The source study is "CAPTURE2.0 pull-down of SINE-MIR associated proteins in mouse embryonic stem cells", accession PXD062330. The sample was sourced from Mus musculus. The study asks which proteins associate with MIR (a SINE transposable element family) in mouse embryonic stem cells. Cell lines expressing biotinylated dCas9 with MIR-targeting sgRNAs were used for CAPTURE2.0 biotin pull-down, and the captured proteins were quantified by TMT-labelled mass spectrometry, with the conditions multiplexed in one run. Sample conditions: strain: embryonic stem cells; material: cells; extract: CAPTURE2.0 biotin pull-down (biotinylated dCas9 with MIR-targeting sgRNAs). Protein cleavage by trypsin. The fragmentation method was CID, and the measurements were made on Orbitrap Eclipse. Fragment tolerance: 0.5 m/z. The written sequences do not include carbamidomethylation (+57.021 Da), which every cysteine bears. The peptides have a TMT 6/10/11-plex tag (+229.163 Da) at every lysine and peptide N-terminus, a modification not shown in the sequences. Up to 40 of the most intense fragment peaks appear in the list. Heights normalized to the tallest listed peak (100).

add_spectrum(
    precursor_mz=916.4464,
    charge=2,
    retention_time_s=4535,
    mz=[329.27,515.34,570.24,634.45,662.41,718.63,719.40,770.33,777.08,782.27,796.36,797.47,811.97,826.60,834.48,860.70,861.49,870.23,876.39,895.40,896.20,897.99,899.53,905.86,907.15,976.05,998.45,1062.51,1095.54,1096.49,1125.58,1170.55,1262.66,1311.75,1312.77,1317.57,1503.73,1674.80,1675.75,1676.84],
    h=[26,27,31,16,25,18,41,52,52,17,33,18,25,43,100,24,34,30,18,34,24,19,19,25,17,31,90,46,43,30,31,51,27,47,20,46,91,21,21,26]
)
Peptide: VWFGDVEAETMYR
Estimated confidence: 99%
Alternatives: -
Precursor error: -1.7 ppm
Cleavages seen: 8 of 12
Observed mass: 1830.878 Da
Order not fixed by the main ion series: A8-E9, T10-R13
Assignments: b1 329.27; b2 515.34; y4 570.24; a3 634.45; b3 662.41; b4 719.40; y6 770.33; b5 834.48; y7 899.53; y8 998.45; b7 1062.51; y10 1170.55; b9 1262.66; y11 1317.57; y12 1503.73